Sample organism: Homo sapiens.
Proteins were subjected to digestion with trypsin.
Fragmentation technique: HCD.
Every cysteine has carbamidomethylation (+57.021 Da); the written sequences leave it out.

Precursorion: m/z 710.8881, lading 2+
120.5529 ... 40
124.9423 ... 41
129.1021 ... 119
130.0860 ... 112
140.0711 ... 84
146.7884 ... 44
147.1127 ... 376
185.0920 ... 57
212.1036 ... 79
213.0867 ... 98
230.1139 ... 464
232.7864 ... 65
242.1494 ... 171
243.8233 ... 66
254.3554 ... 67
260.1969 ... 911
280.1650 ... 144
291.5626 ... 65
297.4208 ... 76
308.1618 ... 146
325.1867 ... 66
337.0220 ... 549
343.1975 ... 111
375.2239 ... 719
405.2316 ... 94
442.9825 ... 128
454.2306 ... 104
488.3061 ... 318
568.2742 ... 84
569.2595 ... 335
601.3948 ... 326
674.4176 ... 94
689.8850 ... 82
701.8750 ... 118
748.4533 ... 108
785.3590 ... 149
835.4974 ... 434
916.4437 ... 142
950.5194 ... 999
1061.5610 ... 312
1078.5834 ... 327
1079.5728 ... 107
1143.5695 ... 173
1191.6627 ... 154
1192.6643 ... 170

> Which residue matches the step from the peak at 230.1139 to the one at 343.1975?
The gap comes to 113.0836. The residue that fits is leucine or isoleucine (L/I), residue mass 113.0841.

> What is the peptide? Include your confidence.
QTLQDSFLLDLK
Estimated probability: 99%
Other possibilities: -

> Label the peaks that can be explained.
129.1021 y1-H2O, 130.0860 y1-NH3, 147.1127 y1, 212.1036 b2-H2O, 213.0867 b2-NH3, 230.1139 b2, 242.1494 LQ internal, 260.1969 y2, 325.1867 b3-H2O, 343.1975 b3, 375.2239 y3, 454.2306 b4-NH3, 488.3061 y4, 568.2742 b5-H2O, 569.2595 b5-NH3, 601.3948 y5, 748.4533 y6, 835.4974 y7, 916.4437 b8-NH3, 950.5194 y8, 1061.5610 y9-NH3, 1078.5834 y9, 1143.5695 b10-H2O, 1191.6627 y10, 1192.6643 y10 iso1

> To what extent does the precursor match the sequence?
Since the calculated m/z is 710.8877, the error works out to +0.5 ppm.

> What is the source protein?
Solute carrier family 12 member 8 (SLC12A8, A0AV02), residues 499 to 510.

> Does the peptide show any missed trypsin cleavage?
Missed sites: 0.